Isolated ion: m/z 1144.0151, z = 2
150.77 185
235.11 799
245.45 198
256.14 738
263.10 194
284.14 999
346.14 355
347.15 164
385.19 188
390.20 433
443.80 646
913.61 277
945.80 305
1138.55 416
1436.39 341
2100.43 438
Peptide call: DFTEPWTNSAGESFQTVNEK, about even
Assigned peaks:
a2	235.11
b2	263.10
b3-H2O	346.14
int PWT	385.19
y3	390.20
y10	1138.55

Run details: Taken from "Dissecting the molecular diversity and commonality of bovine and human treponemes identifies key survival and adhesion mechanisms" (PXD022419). Experimental condition: material: cell pellet. Cleaved with trypsin. Measured on Q Exactive.